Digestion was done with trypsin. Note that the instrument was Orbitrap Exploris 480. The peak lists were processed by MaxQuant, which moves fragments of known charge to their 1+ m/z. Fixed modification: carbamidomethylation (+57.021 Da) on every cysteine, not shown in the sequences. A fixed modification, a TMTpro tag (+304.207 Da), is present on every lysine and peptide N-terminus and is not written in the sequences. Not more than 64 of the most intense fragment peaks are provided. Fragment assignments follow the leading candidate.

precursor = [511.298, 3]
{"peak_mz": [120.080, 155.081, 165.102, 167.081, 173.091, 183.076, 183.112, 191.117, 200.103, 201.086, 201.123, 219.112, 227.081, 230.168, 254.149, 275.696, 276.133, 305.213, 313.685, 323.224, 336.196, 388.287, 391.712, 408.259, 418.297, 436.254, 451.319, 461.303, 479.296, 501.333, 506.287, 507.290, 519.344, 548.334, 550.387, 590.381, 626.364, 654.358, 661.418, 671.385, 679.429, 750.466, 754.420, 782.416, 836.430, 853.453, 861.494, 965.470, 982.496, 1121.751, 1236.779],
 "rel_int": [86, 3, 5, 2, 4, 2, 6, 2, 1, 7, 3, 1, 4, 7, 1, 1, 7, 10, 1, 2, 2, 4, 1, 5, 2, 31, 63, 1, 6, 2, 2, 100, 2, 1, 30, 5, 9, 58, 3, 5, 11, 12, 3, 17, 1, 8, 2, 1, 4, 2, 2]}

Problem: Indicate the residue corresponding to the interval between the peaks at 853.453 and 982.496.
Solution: The residue matching the gap of 129.043 is glutamate (E), residue mass 129.043.

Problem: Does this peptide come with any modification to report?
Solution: No, nothing to report.

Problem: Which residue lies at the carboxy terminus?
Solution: Lysine, symbol K.

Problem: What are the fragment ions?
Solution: y1 at 451.319, y2 at 550.387, y2^2 at 275.696, y3 at 679.429, y4 at 750.466, b1 at 436.254, b2 at 507.290, b3 at 654.358, b4 at 782.416, b5 at 853.453, b6 at 982.496, y3-H2O at 661.418, y5-NH3 at 861.494, b5-NH3 at 836.430, b6-NH3 at 965.470, a1 at 408.259, a2 at 479.296, a3 at 626.364, a4 at 754.420, internal AE-CO at 173.091, internal AE-H2O at 183.076, internal AF-CO at 191.117, internal QA at 200.103, internal AE at 201.086, internal AF at 219.112, internal FQ at 276.133, imm. F at 120.080, intact tag at 305.213

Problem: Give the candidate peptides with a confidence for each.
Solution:
1) MAFQAEVK (very strong)